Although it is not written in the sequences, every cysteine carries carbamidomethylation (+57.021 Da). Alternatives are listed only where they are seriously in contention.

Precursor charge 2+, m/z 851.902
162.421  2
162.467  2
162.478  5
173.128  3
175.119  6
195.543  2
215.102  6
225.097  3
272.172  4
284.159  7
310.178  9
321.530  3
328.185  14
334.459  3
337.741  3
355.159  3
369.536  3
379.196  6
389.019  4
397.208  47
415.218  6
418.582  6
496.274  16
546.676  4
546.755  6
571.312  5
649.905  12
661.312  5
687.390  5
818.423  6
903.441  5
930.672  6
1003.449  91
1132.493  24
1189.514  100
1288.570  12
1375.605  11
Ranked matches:
1) [+42.0106]-ATLSVGEPQEMEVDR (confident)
Mods: acetylation on the N-terminus | Matched intensity: 77% | Stretches of unproven order: A1-T2, P8-D14
Ion assignments:
162.421  2 unassigned
162.467  2 unassigned
162.478  5 unassigned
173.128  3 unassigned
175.119  6 y1
195.543  2 unassigned
215.102  6 b2
225.097  3 unassigned
272.172  4 unassigned
284.159  7 unassigned
310.178  9 b3-18
321.530  3 unassigned
328.185  14 b3
334.459  3 unassigned
337.741  3 unassigned
355.159  3 internal EPQ
369.536  3 unassigned
379.196  6 unassigned
389.019  4 unassigned
397.208  47 b4-18
415.218  6 b4
418.582  6 unassigned
496.274  16 b5-18
546.676  4 unassigned
546.755  6 unassigned
571.312  5 b6
649.905  12 unassigned
661.312  5 unassigned
687.390  5 unassigned
818.423  6 unassigned
903.441  5 unassigned
930.672  6 unassigned
1003.449  91 y8
1132.493  24 y9
1189.514  100 y10
1288.570  12 y11
1375.605  11 y12

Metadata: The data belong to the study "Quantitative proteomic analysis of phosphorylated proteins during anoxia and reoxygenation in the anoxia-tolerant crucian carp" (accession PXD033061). Biological source: Carassius carassius. Proteins were subjected to digestion with trypsin. Instrument used: Q Exactive.